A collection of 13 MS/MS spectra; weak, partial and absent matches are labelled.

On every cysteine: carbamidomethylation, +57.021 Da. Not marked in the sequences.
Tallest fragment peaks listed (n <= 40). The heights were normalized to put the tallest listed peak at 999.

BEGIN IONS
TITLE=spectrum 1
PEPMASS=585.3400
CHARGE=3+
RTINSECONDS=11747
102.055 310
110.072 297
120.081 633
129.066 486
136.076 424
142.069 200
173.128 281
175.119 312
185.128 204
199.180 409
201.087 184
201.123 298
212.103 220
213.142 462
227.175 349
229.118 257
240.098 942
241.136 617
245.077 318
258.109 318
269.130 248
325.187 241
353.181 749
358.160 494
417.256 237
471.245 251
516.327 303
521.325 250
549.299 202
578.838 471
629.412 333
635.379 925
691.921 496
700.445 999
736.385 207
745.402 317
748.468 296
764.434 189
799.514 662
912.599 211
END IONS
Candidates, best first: {"EQLLLDELVALVNKR at M+1": "highly likely, 90%"}
Molecular formula: C78H137N21O24
Calculated mass: 1752.0145 Da
Taxon: Homo sapiens
Explained peaks:
a1	102.055
y1	175.119
internal-AL	185.128
internal-LL-CO	199.180
internal-LD-CO	201.123
internal-LL	227.175
internal-LD	229.118
b2-H2O	240.098
internal-DE	245.077
b2	258.109
b3-H2O	353.181
internal-LDE	358.160
y3	417.256
internal-LLDE	471.245
y4	516.327
y9^2	521.325
y10^2	578.838
y5	629.412
y11^2	635.379
y12^2	691.921
y6	700.445
y13^2	748.468
y7	799.514
y8	912.599

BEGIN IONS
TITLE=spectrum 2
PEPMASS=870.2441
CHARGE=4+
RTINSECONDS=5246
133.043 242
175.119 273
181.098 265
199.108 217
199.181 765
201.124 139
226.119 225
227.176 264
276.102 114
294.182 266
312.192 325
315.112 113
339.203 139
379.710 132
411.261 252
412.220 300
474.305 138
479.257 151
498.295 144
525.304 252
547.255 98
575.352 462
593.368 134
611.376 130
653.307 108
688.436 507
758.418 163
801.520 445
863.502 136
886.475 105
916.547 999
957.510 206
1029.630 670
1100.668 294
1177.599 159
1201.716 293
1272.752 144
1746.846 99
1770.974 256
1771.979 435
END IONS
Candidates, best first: {"LIPTLVSIM(ox)QAPADKIPAGLCATAIDILTTVVR": "highly likely, 90%"}
Molecular formula: C155H269N39O46S2
Calculated mass: 3476.9350 Da
Taxon: Homo sapiens
Explained peaks:
immonium C(cam)	133.043
y1	175.119
internal-PT-H2O	181.098
internal-PT	199.108
a2	199.181
internal-SI	201.124
internal-PAG	226.119
b2	227.176
internal-M(ox)Q	276.102
internal-IPT-H2O	294.182
internal-IPT	312.192
internal-IPAG	339.203
internal-PTLV	411.261
internal-PADK	412.220
y4	474.305
internal-PTLVS	498.295
internal-PADKI	525.304
y5	575.352
internal-PTLVSI	611.376
y6	688.436
y7	801.520
y8	916.547
y9	1029.630
y10	1100.668
y11	1201.716
y12	1272.752
y17	1770.974
y17 M+1	1771.979

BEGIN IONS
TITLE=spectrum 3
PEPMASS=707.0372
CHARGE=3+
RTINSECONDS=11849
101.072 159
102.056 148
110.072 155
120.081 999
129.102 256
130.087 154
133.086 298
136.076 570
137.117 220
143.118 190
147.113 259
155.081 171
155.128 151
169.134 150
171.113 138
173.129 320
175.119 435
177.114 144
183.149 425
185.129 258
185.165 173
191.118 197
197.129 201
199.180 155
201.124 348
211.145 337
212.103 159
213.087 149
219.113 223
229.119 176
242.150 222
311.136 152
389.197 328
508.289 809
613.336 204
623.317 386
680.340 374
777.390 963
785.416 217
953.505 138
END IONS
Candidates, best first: {"VGPLGFLSTGDANLPGN(deam)YGLR": "highly likely, 90%"}
Molecular formula: C95H147N25O30
Calculated mass: 2118.0746 Da
Taxon: Homo sapiens
Explained peaks:
immonium F	120.081
a2	129.102
immonium Y	136.076
internal-LG-CO	143.118
internal-GP	155.081
internal-LG	171.113
internal-LS-CO	173.129
y1	175.119
internal-PL-CO	183.149
internal-LS	201.124
internal-PL	211.145
y7^2	389.197
y4	508.289
y5	623.317
y6	680.340
y7	777.390

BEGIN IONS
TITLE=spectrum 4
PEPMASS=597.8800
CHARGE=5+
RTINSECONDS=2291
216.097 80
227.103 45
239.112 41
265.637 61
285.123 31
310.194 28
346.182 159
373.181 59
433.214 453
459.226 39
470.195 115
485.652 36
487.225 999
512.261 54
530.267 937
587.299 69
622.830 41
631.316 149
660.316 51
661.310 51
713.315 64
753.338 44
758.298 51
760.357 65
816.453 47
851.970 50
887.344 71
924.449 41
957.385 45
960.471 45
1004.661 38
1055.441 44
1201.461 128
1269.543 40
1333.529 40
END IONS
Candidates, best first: {"SRENPEEDEDQRNPAKESLETPSNGR at M+1": "highly likely, 90%"}
Molecular formula: C118H190N40O51
Calculated mass: 2983.3504 Da
Taxon: Homo sapiens
Explained peaks:
internal-PE	227.103
y5^2	265.637
y3	346.182
b3	373.181
y4	433.214
a4	459.226
b4-NH3	470.195
b4	487.225
y5-H2O	512.261
y5	530.267
y6	631.316
b6	713.315
y7	760.357
b8	957.385
y9	960.471
b10	1201.461

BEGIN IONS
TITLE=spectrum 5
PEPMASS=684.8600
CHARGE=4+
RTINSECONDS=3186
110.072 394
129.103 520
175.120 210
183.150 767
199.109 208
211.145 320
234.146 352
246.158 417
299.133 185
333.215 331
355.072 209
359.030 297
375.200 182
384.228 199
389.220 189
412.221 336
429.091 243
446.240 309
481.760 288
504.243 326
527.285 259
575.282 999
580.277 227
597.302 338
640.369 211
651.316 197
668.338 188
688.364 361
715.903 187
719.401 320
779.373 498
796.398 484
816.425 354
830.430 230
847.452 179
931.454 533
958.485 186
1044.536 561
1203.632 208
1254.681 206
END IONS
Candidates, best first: {"(ac)-TGLSQLHNALNDVKDIQQSLADVSK": "highly likely, 90%"}
Molecular formula: C116H194N34O42
Calculated mass: 2735.4090 Da
Taxon: Homo sapiens
Explained peaks:
immonium H	110.072
y1-H2O	129.103
y2	234.146
y3	333.215
y13^2	715.903
y7	719.401
b15-NH3^2	816.425
y15^2	830.430
y8	847.452
y9-NH3	958.485
b19-NH3^2	1044.536
y11	1203.632

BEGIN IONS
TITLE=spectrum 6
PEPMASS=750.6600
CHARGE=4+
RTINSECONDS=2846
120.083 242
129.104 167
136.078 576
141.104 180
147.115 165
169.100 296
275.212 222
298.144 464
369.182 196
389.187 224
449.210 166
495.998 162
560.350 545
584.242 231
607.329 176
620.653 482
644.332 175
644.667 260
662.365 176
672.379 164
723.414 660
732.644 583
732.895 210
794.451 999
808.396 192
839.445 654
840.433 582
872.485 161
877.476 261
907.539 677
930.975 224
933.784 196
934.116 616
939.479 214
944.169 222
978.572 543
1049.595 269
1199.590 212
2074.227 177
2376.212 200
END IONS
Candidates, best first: {"DAGTITGLNVLRIIN(deam)EPTAAAIAYGLDKK": "about even, 40%", "DAGTITGLN(deam)VLRIINEPTAAAIAYGLDKK": "less likely, 30%", "DAGTITGLNVLRIINEPTAAAIAYGLDKK at M+1": "less likely, 15%"}
Taxon: Homo sapiens
Explained peaks (first sequence):
y1-H2O	129.104
immonium Y	136.078
y1	147.115
y2	275.212
internal-YGLD	449.210
y5	560.350
y6	723.414
y7	794.451
y8	907.539
y9	978.572

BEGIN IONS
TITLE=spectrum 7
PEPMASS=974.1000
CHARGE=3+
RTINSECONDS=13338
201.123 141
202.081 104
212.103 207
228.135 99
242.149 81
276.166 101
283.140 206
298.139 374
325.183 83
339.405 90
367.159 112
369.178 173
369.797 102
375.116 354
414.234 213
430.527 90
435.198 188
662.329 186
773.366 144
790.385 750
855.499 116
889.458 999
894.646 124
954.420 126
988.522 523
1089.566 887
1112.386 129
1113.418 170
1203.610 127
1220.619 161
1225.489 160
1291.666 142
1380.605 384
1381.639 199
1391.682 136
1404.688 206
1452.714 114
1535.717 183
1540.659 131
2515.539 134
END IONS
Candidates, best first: {"MGFCTDREDIN(deam)SLCMTVVQNLMER": "about even, 50%", "MGFCTDREDINSLCMTVVQNLMER at M+1": "about even, 40%"}
Deamidation and a 13C precursor both add about 1 Da.
Taxon: Homo sapiens
Explained peaks (first sequence):
internal-SL	201.123
internal-VQ	228.135
y3	435.198
y5	662.329
y6-NH3	773.366
y6	790.385
y7	889.458
y8	988.522
y9	1089.566
y10-NH3	1203.610
y10	1220.619
b10	1225.489
b13	1540.659

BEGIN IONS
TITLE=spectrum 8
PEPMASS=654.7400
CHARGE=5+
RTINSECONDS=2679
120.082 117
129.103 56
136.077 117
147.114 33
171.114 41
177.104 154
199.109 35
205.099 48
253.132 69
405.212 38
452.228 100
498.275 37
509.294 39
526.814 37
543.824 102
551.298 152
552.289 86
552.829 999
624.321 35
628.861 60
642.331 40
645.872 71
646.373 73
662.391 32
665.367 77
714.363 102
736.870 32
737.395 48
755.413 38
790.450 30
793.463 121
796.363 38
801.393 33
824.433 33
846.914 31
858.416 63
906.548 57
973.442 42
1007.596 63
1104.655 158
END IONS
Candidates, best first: {"(ac)-VGAVDADKHHSLGGQYGVQGFPTIKIFGSNK": "highly likely, 90%"}
Molecular formula: C147H225N41O44
Calculated mass: 3268.6629 Da
Taxon: Homo sapiens
Explained peaks:
immonium F	120.082
y1-H2O	129.103
immonium Y	136.077
y1	147.114
a2	171.114
internal-GF-CO	177.104
b2	199.109
internal-GF	205.099
y4	405.212
internal-ADKH	452.228
y10-H2O^2	543.824
y10^2	552.829
y12-H2O^2	645.872
y12-H2O^2 M+1	646.373
y6	665.367
y7	793.463
y8	906.548
y9	1007.596
y10	1104.655

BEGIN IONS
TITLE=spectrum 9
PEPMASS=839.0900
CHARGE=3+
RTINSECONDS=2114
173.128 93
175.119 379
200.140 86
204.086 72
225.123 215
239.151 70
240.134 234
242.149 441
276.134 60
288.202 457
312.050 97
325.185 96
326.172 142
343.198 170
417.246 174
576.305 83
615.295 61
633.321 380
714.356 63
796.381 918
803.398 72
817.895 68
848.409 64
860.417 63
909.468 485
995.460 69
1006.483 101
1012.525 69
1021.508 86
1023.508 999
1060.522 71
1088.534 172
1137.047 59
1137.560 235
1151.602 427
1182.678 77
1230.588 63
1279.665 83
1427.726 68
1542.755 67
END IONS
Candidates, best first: {"LQTMKEELDFQKNIYSEELR at M+1": "highly likely, 85%", "LQTMKEELDFQ(deam)KNIYSEELR": "less likely, 5%"}
Deamidation and a 13C precursor both add about 1 Da.
Molecular formula: C110H176N28O37S
Calculated mass: 2513.2472 Da
Taxon: Homo sapiens
Explained peaks (first sequence):
y1	175.119
b2-NH3	225.123
b2	242.149
internal-FQ	276.134
y2	288.202
b3-H2O	325.185
b3-NH3	326.172
b3	343.198
y3	417.246
y9^2	576.305
y5	633.321
b6-NH3	714.356
y6	796.381
b13^2	803.398
b7	860.417
y7	909.468
y8-NH3	1006.483
y8	1023.508
b9	1088.534
y18^2	1137.047
y9	1151.602
y10	1279.665

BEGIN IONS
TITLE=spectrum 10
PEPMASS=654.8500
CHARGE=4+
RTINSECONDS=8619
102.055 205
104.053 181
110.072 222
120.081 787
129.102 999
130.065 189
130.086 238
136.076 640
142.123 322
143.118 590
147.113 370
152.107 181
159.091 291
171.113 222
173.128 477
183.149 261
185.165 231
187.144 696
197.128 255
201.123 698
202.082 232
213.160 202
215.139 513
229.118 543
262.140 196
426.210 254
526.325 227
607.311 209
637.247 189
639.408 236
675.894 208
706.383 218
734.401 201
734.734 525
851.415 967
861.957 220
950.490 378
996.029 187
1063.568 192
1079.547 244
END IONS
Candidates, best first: {"LTSNPLASHDYILKIVPTVYEDK": "highly likely, 90%"}
Molecular formula: C120H190N28O37
Calculated mass: 2615.3847 Da
Taxon: Homo sapiens
Explained peaks:
immonium E	102.055
immonium H	110.072
y1-H2O	129.102
y1-NH3	130.086
immonium Y	136.076
y1	147.113
a2	187.144
b2-H2O	197.128
b2	215.139
y2	262.140
y7^2	426.210
y19^3	734.401
y7	851.415
y8	950.490
y17^2	996.029
y9	1063.568

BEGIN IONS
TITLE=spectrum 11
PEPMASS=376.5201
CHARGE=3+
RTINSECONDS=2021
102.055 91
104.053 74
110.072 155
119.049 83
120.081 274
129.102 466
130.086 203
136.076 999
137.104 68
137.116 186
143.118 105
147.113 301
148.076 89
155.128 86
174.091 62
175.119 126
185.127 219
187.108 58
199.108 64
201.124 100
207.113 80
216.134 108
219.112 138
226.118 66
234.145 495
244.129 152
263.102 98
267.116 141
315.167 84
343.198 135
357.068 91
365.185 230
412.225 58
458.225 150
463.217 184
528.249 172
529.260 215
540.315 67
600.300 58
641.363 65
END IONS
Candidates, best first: {"KDVDAAYMSK": "almost certain, 99%"}
Molecular formula: C48H78N12O17S
Calculated mass: 1126.5329 Da
Taxon: Homo sapiens
Explained peaks:
immonium M	104.053
y1-H2O	129.102
y1-NH3	130.086
immonium Y	136.076
y1	147.113
y3-H2O^2	174.091
a2	216.134
b2-H2O	226.118
y2	234.145
b2	244.129
b3	343.198
y3	365.185
b4	458.225
y4	528.249
b5	529.260
b6	600.300

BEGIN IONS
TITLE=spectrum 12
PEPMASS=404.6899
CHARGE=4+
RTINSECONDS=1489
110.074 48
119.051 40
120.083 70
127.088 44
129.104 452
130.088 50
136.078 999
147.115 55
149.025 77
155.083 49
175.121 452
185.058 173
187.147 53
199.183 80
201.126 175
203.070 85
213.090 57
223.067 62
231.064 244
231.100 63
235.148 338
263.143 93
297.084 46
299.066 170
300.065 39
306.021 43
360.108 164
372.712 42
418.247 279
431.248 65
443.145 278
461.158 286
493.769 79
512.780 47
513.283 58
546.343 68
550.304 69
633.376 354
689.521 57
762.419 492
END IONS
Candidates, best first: {"DDETMYVESKKDR": "almost certain, 99%"}
Molecular formula: C66H106N18O27S
Calculated mass: 1614.7196 Da
Taxon: Homo sapiens
Explained peaks:
immonium Y	136.078
y1	175.121
a2	203.070
internal-ET-H2O	213.090
b2	231.064
internal-ET	231.100
internal-YV-CO	235.148
internal-YV	263.143
b3	360.108
y6-H2O^2	372.712
y3	418.247
y7^2	431.248
b4-H2O	443.145
b4	461.158
y8^2	512.780
y8^2 M+1	513.283
y4	546.343
y5	633.376
y6	762.419

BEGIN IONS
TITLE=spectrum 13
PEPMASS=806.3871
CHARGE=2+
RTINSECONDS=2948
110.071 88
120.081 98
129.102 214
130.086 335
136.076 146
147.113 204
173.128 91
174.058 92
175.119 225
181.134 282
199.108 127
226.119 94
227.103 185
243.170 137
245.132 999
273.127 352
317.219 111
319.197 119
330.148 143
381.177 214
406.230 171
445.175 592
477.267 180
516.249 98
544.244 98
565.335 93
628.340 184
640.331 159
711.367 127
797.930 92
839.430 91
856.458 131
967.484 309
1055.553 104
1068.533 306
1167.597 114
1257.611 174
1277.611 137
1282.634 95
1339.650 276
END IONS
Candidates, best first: {"(ac)-MVGDVTGAQAYASTAK": "almost certain, 99%"}
Molecular formula: C68H110N18O25S
Calculated mass: 1610.7610 Da
Explained peaks:
y1-H2O	129.102
y1-NH3	130.086
immonium Y	136.076
y1	147.113
b1	174.058
a2	245.132
b2	273.127
y3	319.197
b3	330.148
y4	406.230
b4	445.175
y5	477.267
a5	516.249
b5	544.244
y6	640.331
y7	711.367
y8	839.430
y10	967.484
y11	1068.533
y12	1167.597
y13	1282.634
y14	1339.650

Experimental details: Organism(s): Homo sapiens. Cleaved with trypsin. The data were collected using HCD fragmentation.